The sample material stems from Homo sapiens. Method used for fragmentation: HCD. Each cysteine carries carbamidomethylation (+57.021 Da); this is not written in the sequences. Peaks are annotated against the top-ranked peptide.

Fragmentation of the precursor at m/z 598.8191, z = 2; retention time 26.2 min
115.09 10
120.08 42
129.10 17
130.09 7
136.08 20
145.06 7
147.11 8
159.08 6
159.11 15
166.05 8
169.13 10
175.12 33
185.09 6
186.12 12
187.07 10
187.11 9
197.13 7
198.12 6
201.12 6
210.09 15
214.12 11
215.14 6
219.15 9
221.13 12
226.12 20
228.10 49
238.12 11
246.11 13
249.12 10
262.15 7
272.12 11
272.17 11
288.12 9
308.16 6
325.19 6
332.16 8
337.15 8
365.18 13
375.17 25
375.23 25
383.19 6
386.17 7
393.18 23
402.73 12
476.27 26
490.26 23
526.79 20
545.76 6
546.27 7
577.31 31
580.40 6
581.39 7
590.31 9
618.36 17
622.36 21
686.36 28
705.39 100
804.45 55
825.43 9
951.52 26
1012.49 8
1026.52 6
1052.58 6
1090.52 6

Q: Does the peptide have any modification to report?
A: Yes, this peptide has carbamylation on the N-terminus.

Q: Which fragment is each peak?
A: y1 +R = 175.12, y2 +S = 262.15, y3 +I = 375.23, y4 +D = 490.26, y5 +K = 618.36, y6 +S = 705.39, y7 +V = 804.45, y7++ = 402.73, y8 +F = 951.52, y8++ = 476.27, y9 +T = 1052.58, y9++ = 526.79, b1 +[Carbamyl]-T = 145.06, b2 +T = 246.11, b3 +F = 393.18, b2-H2O = 228.10, b3-H2O = 375.17, a3 = 365.18, precursor-NH3++ = 590.31, int(VS-CO) = 159.11, int(VS) = 187.11, int(IS) = 201.12, int(TF-CO) = 221.13, int(TF) = 249.12, immonium F = 120.08

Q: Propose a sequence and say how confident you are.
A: [Carbamyl]-TTFVSKDISR (prob. 99%)

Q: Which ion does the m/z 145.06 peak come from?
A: m/z 145.06, ion b1, the first residue (T), charge 1+.

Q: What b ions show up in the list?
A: b1, b2 and b3.